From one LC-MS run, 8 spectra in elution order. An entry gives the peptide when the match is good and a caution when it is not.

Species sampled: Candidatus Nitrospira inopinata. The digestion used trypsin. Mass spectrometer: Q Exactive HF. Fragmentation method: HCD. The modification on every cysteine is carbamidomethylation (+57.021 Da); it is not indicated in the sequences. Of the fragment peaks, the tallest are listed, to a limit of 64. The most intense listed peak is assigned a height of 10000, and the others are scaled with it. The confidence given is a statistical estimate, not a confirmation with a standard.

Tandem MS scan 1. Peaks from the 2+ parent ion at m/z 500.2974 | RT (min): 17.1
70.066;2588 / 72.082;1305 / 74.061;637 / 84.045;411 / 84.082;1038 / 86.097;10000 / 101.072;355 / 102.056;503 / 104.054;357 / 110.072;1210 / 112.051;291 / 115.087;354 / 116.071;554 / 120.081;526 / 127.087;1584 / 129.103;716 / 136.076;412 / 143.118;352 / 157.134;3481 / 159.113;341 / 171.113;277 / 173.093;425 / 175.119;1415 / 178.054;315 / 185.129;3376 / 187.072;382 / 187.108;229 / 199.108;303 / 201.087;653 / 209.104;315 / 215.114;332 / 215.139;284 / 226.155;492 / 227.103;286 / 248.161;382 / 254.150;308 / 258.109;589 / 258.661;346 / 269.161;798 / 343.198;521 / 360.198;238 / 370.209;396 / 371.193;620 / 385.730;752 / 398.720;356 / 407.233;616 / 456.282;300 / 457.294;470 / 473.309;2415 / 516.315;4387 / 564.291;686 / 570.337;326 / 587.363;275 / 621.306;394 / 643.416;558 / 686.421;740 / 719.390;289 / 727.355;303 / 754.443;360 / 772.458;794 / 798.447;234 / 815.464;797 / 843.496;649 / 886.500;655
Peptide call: IAEGIPK[Carbamyl]TK
Estimated probability: 90%
Alternative assignments: -
Explained intensity: 62% | Protein's organism: Candidatus Nitrospira
Peak annotations: 86.097: immonium L/I, 516.315: y4, 157.134: a2, 185.129: b2, 70.066: immonium P, 84.082: immonium K-NH3, 269.161: PK[Carbamyl] internal, 815.464: y7, 686.421: y6, 129.103: y1-H2O, 886.500: y8, 201.087: AE internal, 74.061: immonium T, 371.193: b4, 258.109: AEG internal, 343.198: a4, 102.056: immonium E, 173.093: AE-CO internal, 84.045: immonium E-H2O, 370.209: PK[Carbamyl]T internal, 248.161: y2, 187.072: EG internal, 143.118: GI-CO internal, 258.661: y4^2, 171.113: GI internal

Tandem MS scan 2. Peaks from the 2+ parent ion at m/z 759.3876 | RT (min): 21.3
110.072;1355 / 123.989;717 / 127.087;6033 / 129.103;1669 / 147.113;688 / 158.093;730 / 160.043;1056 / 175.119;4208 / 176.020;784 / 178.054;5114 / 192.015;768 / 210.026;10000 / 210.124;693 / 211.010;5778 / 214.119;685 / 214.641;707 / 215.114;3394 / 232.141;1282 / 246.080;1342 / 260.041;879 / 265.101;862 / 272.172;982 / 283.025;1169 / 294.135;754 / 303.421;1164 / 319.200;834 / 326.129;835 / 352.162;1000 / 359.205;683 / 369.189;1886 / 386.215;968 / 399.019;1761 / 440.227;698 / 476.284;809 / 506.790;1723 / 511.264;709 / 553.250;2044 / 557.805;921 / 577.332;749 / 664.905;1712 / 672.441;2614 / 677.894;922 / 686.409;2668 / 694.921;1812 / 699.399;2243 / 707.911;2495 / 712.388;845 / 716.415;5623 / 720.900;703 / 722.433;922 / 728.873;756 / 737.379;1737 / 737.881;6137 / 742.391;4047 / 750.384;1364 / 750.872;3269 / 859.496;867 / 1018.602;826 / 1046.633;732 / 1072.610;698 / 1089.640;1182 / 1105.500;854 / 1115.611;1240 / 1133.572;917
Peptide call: [Carbamyl]-ANRTCNQTALLGR
Estimated probability: 30%
Alternative assignments: -
Peak annotations: 175.119: y1, 215.114: y2-NH3, 750.872: prec-NH3^2, 750.384: prec-H2O^2, 232.141: y2, 1133.572: y10, 158.093: y1-NH3

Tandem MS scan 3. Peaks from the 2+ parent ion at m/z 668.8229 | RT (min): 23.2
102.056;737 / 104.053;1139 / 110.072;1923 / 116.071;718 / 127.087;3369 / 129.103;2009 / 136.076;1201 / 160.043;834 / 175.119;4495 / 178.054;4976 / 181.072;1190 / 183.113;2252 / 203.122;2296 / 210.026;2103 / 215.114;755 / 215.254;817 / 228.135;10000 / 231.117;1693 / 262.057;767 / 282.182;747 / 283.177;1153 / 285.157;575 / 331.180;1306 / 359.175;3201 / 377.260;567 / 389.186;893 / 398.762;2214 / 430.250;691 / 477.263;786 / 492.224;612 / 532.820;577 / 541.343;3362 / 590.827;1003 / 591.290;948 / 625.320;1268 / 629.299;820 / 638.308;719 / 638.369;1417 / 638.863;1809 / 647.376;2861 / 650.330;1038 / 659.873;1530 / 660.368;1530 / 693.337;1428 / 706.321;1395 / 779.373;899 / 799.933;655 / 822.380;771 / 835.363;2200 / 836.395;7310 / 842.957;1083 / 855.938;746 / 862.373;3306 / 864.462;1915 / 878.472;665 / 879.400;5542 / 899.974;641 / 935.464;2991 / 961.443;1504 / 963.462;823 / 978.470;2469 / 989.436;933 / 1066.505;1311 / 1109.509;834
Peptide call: GAVMVGESEMK[Carbamyl]R
Estimated probability: 90%
Alternative assignments: -
Explained intensity: 33% | Protein's organism: Candidatus Nitrospira
Peak annotations: 228.135: b3, 879.400: y7, 175.119: y1, 862.373: y7-NH3, 359.175: b4, 978.470: y8, 961.443: y8-NH3, 693.337: y5, 331.180: a4, 104.053: immonium M, 1109.509: y9, 477.263: y3, 822.380: y6, 102.056: immonium E

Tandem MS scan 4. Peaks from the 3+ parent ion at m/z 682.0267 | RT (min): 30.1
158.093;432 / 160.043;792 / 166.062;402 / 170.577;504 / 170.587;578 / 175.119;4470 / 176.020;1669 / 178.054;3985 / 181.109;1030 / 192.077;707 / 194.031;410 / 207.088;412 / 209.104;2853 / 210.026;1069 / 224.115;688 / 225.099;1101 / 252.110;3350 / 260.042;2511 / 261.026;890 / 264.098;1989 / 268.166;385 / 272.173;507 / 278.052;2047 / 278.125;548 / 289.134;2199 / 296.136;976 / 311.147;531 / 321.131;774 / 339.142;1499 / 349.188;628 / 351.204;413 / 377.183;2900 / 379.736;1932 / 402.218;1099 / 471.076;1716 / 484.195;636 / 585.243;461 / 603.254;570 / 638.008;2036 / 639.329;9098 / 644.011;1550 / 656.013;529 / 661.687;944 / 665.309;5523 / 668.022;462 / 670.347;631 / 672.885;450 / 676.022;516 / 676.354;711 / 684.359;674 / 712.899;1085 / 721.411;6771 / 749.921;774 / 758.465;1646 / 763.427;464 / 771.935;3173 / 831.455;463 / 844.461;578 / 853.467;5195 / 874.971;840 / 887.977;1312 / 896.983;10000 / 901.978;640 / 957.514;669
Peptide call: [Carbamyl]-AHSYTPGLTVTDQTVVRR
Estimated probability: 40%
Alternative assignments: -
Peak annotations: 896.983: y16^2, 721.411: y13^2, 853.467: y15^2, 175.119: y1, 252.110: b2, 771.935: y14^2, 379.736: y6^2, 758.465: y6, 644.011: y17^3, 339.142: b3, 887.977: y16-H2O^2, 225.099: HS internal, 712.899: y13-NH3^2, 321.131: b3-H2O, 676.354: prec-NH3^3, 224.115: a2, 957.514: y8-NH3, 484.195: b4-H2O, 844.461: y15-H2O^2, 603.254: b5, 311.147: a3, 676.022: prec-H2O^3, 763.427: y14-NH3^2, 585.243: b5-H2O, 672.885: y12^2, 158.093: y1-NH3, 207.088: HS-H2O internal, 268.166: PGL internal

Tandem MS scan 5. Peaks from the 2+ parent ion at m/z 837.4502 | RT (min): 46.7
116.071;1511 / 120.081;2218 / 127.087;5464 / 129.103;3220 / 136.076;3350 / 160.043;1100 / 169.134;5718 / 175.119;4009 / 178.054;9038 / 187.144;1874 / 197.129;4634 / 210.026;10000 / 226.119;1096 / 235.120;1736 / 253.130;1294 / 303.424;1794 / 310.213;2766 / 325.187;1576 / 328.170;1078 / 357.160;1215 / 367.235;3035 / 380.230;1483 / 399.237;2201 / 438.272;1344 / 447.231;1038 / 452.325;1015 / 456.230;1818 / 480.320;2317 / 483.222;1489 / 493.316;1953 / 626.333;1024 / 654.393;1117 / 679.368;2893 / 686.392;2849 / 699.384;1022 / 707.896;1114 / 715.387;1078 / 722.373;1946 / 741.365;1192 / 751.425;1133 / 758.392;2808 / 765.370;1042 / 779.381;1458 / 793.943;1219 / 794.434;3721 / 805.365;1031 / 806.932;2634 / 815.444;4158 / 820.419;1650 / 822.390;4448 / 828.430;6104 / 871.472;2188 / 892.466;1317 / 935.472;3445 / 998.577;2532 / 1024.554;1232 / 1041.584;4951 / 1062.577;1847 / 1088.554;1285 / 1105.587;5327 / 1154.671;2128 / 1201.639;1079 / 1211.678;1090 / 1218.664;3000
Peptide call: AGMPVLGIIGK[Carbamyl]M[Oxidation]GNTR
Estimated probability: 90%
Alternative assignments: -
Explained intensity: 33% | Protein's organism: Candidatus Nitrospira
Peak annotations: 1105.587: y10, 1041.584: y10-CH4SO, 822.390: y7, 175.119: y1, 935.472: y8, 367.235: PVLG internal, 1218.664: y11, 758.392: y7-CH4SO, 310.213: PVL internal, 480.320: PVLGI internal, 871.472: y8-CH4SO, 1154.671: y11-CH4SO, 456.230: b5, 1088.554: y10-NH3, 357.160: b4, 707.896: y13^2, 1201.639: y11-NH3, 328.170: MPV internal, 765.370: y6, 447.231: y4, 805.365: y7-NH3, 626.333: b7, 699.384: y13-NH3^2

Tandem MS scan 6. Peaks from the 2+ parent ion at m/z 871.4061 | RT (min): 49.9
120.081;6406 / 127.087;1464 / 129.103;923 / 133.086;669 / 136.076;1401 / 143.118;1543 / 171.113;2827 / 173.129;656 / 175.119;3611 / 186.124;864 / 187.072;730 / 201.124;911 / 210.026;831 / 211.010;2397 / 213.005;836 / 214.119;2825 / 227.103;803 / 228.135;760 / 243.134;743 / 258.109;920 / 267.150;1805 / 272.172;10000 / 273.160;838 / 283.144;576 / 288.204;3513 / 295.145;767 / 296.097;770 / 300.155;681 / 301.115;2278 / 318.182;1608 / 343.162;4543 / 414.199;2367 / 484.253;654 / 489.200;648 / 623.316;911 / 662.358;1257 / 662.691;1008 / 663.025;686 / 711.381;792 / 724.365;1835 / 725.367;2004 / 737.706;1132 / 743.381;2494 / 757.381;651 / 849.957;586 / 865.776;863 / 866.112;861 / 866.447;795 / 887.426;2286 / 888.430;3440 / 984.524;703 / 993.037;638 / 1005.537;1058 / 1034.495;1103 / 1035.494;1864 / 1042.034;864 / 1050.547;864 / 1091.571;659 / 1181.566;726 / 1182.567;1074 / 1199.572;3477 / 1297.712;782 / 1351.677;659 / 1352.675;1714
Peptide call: [Carbamyl]-GIEAEPEFDVQPDPR
Estimated probability: 85%
Alternative assignments: -
Explained intensity: 37% | Protein's organism: Candidatus Nitrospira
Peak annotations: 272.172: y2, 120.081: immonium F, 343.162: b3, 175.119: y1, 1199.572: y10, 214.119: b2, 414.199: b4, 186.124: a2, 711.381: y6, 1181.566: y10-H2O, 484.253: y4, 489.200: PEFD internal

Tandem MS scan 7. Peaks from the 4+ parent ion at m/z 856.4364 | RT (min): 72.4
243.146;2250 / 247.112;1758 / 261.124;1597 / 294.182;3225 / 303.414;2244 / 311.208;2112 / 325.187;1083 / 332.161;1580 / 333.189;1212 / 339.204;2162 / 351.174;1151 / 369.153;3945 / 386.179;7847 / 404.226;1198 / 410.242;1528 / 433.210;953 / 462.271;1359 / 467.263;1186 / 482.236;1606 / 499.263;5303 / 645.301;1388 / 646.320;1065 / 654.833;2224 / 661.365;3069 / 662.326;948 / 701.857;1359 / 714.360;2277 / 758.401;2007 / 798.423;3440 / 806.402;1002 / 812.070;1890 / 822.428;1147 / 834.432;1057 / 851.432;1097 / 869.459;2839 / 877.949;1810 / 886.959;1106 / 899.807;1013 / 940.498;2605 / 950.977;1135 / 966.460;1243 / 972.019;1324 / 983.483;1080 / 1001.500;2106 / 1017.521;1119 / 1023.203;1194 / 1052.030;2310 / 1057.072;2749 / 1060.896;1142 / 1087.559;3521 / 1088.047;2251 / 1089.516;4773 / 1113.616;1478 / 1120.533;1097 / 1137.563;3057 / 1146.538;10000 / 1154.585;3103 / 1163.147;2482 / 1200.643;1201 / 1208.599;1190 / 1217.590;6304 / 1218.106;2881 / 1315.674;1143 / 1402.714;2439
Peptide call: unidentified

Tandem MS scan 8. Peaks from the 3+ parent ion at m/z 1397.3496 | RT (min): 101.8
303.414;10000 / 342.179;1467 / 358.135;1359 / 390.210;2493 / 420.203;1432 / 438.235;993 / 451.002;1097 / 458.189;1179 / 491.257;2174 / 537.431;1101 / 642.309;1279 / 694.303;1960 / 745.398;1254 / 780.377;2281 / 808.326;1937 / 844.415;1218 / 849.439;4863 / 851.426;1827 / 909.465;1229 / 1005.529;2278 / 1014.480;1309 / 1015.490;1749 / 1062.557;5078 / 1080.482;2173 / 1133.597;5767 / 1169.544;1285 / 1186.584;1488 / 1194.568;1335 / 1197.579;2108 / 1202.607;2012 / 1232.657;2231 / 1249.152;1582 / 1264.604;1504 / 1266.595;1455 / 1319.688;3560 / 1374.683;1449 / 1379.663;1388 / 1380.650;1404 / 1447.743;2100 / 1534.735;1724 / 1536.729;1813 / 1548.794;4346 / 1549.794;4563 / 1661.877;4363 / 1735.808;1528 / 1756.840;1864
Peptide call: GNLTHWAAYSITGYQMDFDNQIITQSVAGGVGSTLTSAGR at M+2
Estimated probability: 90%
Alternative assignments: -
Explained intensity: 48% | Protein's organism: Candidatus Nitrospira
Peak annotations: 1133.597: y13, 1062.557: y12, 849.439: y9, 1549.794: y17+i, 1661.877: y18, 1548.794: y17, 1319.688: y15, 390.210: y4, 780.377: b7, 1005.529: y11, 1232.657: y14, 491.257: y5, 1447.743: y16, 1015.490: b9+i, 358.135: DNQ internal, 1014.480: b9